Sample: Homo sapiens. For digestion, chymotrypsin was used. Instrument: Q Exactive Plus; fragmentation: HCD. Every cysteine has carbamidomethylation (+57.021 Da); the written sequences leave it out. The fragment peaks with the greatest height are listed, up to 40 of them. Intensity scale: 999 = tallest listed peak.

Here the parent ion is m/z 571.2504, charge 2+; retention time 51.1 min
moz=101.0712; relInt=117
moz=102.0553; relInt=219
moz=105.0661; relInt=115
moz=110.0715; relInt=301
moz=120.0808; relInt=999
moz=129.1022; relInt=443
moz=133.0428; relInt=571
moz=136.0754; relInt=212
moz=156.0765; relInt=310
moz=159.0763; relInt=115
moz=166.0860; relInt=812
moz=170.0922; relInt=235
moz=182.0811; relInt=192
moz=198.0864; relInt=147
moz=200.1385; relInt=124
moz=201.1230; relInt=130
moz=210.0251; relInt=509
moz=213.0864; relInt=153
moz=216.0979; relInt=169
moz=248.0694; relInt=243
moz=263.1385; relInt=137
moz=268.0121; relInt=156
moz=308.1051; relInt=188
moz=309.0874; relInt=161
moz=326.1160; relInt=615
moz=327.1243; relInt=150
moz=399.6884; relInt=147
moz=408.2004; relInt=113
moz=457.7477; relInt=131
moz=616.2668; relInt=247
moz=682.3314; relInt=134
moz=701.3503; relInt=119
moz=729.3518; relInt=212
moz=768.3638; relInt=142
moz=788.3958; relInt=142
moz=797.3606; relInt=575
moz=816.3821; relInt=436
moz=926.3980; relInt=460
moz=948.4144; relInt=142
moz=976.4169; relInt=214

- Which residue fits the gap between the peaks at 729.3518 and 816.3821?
  Gap 87.0303: serine (S), residue mass 87.0320.

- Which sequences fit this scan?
  GGTEDRLSCF - 99%

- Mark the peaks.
    102.0553 imm. E
  120.0808 imm. F
  133.0428 imm. C(cam)
  159.0763 int. GT
  166.0860 y1
  198.0864 b3-18
  201.1230 int. LS
  216.0979 b3
  248.0694 int. SC
  308.1051 y2-18
  326.1160 y2
  399.6884 b8-18(2+)
  616.2668 b6
  682.3314 y5
  729.3518 b7
  797.3606 y6
  816.3821 b8
  926.3980 y7
  948.4144 a9
  976.4169 b9

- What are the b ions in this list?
  b3, b6, b7, b8 and b9.

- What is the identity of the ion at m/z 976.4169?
  Ion b9 is the peak at m/z 976.4169: the first 9 residues (GGTEDRLSC), charge 1+.